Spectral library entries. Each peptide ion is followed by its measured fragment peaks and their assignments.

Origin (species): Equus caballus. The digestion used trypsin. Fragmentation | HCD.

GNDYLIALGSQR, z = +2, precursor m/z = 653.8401
mass=141.102, height=56
mass=147.112, height=60
mass=155.045, height=65 (b2-NH3)
mass=157.060, height=56
mass=158.093, height=67 (y1-NH3)
mass=169.134, height=152
mass=172.072, height=180 (b2)
mass=173.092, height=53
mass=173.129, height=82
mass=174.087, height=48
mass=175.119, height=477 (y1)
mass=183.113, height=56
mass=187.144, height=151
mass=195.114, height=46
mass=197.129, height=127
mass=201.123, height=48
mass=202.082, height=146
mass=212.103, height=59
mass=215.139, height=63
mass=216.099, height=46 (internal SQ)
mass=223.108, height=217
mass=226.119, height=81
mass=240.133, height=76
mass=244.165, height=55
mass=249.160, height=80 (internal YL-CO)
mass=251.102, height=272 (internal DY-CO)
mass=252.062, height=49
mass=267.149, height=68
mass=269.089, height=50 (b3-H2O)
mass=270.071, height=67 (b3-NH3)
mass=277.155, height=53 (internal YL)
mass=279.098, height=135 (internal DY)
mass=282.145, height=57
mass=286.151, height=64 (y2-NH3)
mass=287.099, height=535 (b3)
mass=334.138, height=225
mass=352.152, height=75
mass=355.162, height=135
mass=361.184, height=74
mass=387.130, height=73
mass=392.187, height=47
mass=400.183, height=66
mass=405.140, height=258
mass=422.167, height=70
mass=430.204, height=61 (y4-NH3)
mass=433.134, height=64 (b4-NH3)
mass=447.231, height=451 (y4)
mass=500.219, height=57
mass=518.227, height=139
mass=553.358, height=45
mass=560.313, height=339 (y5)
mass=563.249, height=56 (b5)
mass=576.305, height=45
mass=631.351, height=964 (y6)
mass=639.271, height=76
mass=744.438, height=999 (y7)
mass=754.419, height=130
mass=755.423, height=215
mass=784.380, height=62
mass=826.461, height=47
mass=857.522, height=505 (y8)
mass=925.523, height=75
mass=991.448, height=46
mass=1020.583, height=184 (y9)
Est. probability: 0.99

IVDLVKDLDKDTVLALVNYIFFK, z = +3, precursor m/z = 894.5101
mass=143.118, height=193
mass=147.113, height=236 (y1)
mass=155.081, height=205
mass=155.118, height=132
mass=157.133, height=235
mass=159.091, height=660
mass=168.066, height=161
mass=169.097, height=175
mass=169.133, height=309
mass=171.113, height=218
mass=173.129, height=325
mass=175.119, height=303
mass=183.113, height=206
mass=183.149, height=437
mass=185.129, height=176
mass=185.165, height=999 (a2)
mass=187.144, height=204
mass=197.128, height=285
mass=199.108, height=162
mass=199.181, height=210
mass=200.140, height=148
mass=201.123, height=541
mass=204.087, height=280
mass=207.113, height=150
mass=211.144, height=239
mass=212.103, height=162
mass=213.159, height=536 (b2)
mass=214.118, height=162
mass=215.139, height=207
mass=226.118, height=282
mass=227.102, height=186
mass=227.176, height=148
mass=228.134, height=196
mass=229.118, height=279
mass=240.134, height=205
mass=242.150, height=156
mass=244.092, height=240
mass=244.129, height=250
mass=267.148, height=128
mass=268.165, height=148
mass=278.114, height=128
mass=294.181, height=300 (y2)
mass=328.187, height=847 (b3)
mass=377.182, height=137 (internal VNY)
mass=391.197, height=134 (internal NYI)
mass=413.276, height=143
mass=441.258, height=419 (y3)
mass=554.337, height=171 (y4)
mass=713.906, height=152
mass=745.375, height=128
mass=831.441, height=283 (y6)
mass=930.512, height=280 (y7)
mass=931.503, height=157
mass=1011.565, height=134 (b9)
mass=1028.564, height=173
mass=1042.549, height=155
mass=1043.594, height=291 (y8)
mass=1114.636, height=312 (y9)
mass=1115.623, height=258
mass=1116.604, height=139
mass=1227.724, height=224 (y10)
mass=1228.700, height=163
mass=1242.662, height=143
mass=1355.735, height=127 (b12)
Est. probability: 0.99

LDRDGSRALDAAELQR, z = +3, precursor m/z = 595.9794
mass=143.081, height=91 (internal AA)
mass=147.113, height=209
mass=158.093, height=191 (y1-NH3)
mass=159.092, height=521
mass=173.128, height=112
mass=175.119, height=999 (y1)
mass=186.124, height=123
mass=187.144, height=335
mass=201.124, height=173 (a2)
mass=213.087, height=136
mass=215.139, height=162
mass=226.119, height=90
mass=229.118, height=110 (b2)
mass=242.150, height=83 (internal LQ)
mass=269.125, height=88
mass=272.127, height=89
mass=286.151, height=186 (y2-NH3)
mass=303.178, height=95 (y2)
mass=332.230, height=113
mass=385.217, height=106 (b3)
mass=392.193, height=107 (b7-NH3 2+)
mass=400.703, height=187 (b7 2+)
mass=403.229, height=100
mass=416.262, height=326 (y3)
mass=422.221, height=81
mass=427.712, height=132 (b8-NH3 2+)
mass=436.224, height=242 (b8 2+)
mass=460.324, height=105
mass=500.242, height=218 (b4)
mass=514.279, height=133
mass=519.942, height=220 (y14 3+)
mass=520.277, height=252 (y14 3+ 13C)
mass=545.309, height=165 (y4)
mass=550.280, height=962 (b10 2+)
mass=571.782, height=96
mass=585.801, height=149 (b11 2+)
mass=600.312, height=152
mass=607.315, height=132
mass=613.172, height=93
mass=616.342, height=305 (y5)
mass=621.317, height=180 (b12 2+)
mass=643.845, height=358 (y12 2+)
mass=660.439, height=115
mass=661.329, height=119
mass=670.294, height=89
mass=671.839, height=281
mass=685.837, height=551 (b13 2+)
mass=687.379, height=989 (y6)
mass=692.849, height=82 (y13-NH3 2+)
mass=701.362, height=138 (y13 2+)
mass=728.382, height=105
mass=742.381, height=159 (b14 2+)
mass=774.483, height=105
mass=783.385, height=197
mass=802.406, height=455 (y7)
mass=806.405, height=86 (b15 2+)
mass=826.419, height=148
mass=828.408, height=173 (y15-NH3 2+)
mass=828.910, height=200 (y15-NH3 2+ 13C)
mass=854.412, height=303 (b8-NH3)
mass=915.491, height=114 (y8)
mass=969.434, height=132
mass=986.524, height=147 (y9)
mass=1082.527, height=136 (b10-NH3)
Est. probability: 0.99

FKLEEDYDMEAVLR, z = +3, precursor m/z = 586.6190
mass=141.102, height=107
mass=143.082, height=116
mass=143.118, height=136 (internal AV-CO)
mass=145.097, height=107
mass=147.113, height=176
mass=155.081, height=228
mass=156.112, height=114
mass=157.134, height=251
mass=158.092, height=207 (y1-NH3)
mass=159.092, height=135
mass=169.097, height=92
mass=171.076, height=153
mass=171.113, height=141 (internal AV)
mass=173.092, height=113 (internal EA-CO)
mass=175.119, height=987 (y1)
mass=183.149, height=127
mass=185.165, height=103
mass=197.129, height=92
mass=200.138, height=123
mass=201.088, height=124 (internal EA)
mass=201.122, height=151
mass=211.144, height=92
mass=212.102, height=196
mass=215.139, height=191 (internal LE-CO)
mass=219.080, height=131
mass=226.120, height=142
mass=226.154, height=165
mass=228.135, height=99
mass=233.095, height=102 (internal ME-CO)
mass=233.127, height=127
mass=240.098, height=97
mass=240.134, height=107
mass=243.132, height=166 (internal LE)
mass=244.165, height=273
mass=251.102, height=144 (internal DY-CO)
mass=261.091, height=125 (internal ME)
mass=270.183, height=100
mass=271.176, height=340 (y2-NH3)
mass=276.171, height=191 (b2)
mass=279.096, height=113 (internal DY)
mass=288.083, height=84
mass=288.203, height=314 (y2)
mass=332.129, height=115 (internal MEA)
mass=371.244, height=83 (b3-H2O)
mass=387.271, height=303 (y3)
mass=389.256, height=115 (b3)
mass=398.214, height=111
mass=399.223, height=86
mass=458.308, height=999 (y4)
mass=497.283, height=149
mass=514.310, height=252
mass=518.298, height=97 (b4)
mass=554.306, height=108
mass=569.340, height=207 (y5-H2O)
mass=574.282, height=113
mass=645.323, height=114
mass=682.370, height=93
mass=699.431, height=118
mass=718.390, height=411 (y6)
mass=744.357, height=82 (b6-H2O)
mass=762.360, height=195 (b6)
mass=833.419, height=195 (y7)
mass=846.494, height=112
mass=1040.451, height=133 (b8)
Est. probability: 0.99

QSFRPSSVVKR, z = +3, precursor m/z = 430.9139
mass=147.113, height=160
mass=154.098, height=147
mass=155.082, height=214
mass=157.097, height=128 (internal PS-CO)
mass=158.092, height=195 (y1-NH3)
mass=159.077, height=74
mass=159.113, height=64
mass=170.092, height=129
mass=171.077, height=73
mass=172.108, height=71
mass=175.119, height=999 (y1)
mass=182.093, height=63
mass=183.149, height=88
mass=185.092, height=63 (internal PS)
mass=185.166, height=64
mass=186.124, height=145
mass=187.144, height=108
mass=198.087, height=140 (b2-H2O)
mass=198.124, height=55
mass=207.113, height=59
mass=208.953, height=357
mass=210.950, height=176
mass=216.134, height=125
mass=226.119, height=93
mass=232.140, height=64
mass=234.144, height=106
mass=271.123, height=63
mass=286.187, height=122 (y2-NH3)
mass=287.150, height=81
mass=303.177, height=121
mass=303.214, height=216 (y2)
mass=321.208, height=56
mass=331.208, height=97
mass=344.975, height=117
mass=352.162, height=55
mass=361.028, height=149
mass=385.257, height=54 (y3-NH3)
mass=389.197, height=62
mass=402.283, height=385 (y3)
mass=417.191, height=157
mass=424.911, height=226 (precursor-H2O 3+)
mass=447.226, height=71
mass=484.233, height=72
mass=484.954, height=119
mass=489.742, height=144
mass=494.274, height=156
mass=501.353, height=91 (y4)
mass=502.242, height=325 (b4-NH3)
mass=520.234, height=103
mass=538.325, height=193 (y9 2+)
mass=548.230, height=110
mass=573.327, height=56 (y10-NH3 2+)
mass=581.838, height=150 (y10 2+)
mass=588.389, height=114 (y5)
mass=623.314, height=81
mass=641.410, height=307
mass=675.417, height=120 (y6)
mass=686.324, height=55 (b6-NH3)
mass=745.364, height=195
mass=755.348, height=92
mass=772.473, height=217 (y7)
mass=773.352, height=140 (b7-NH3)
mass=811.379, height=195
mass=844.436, height=108
Est. probability: 0.99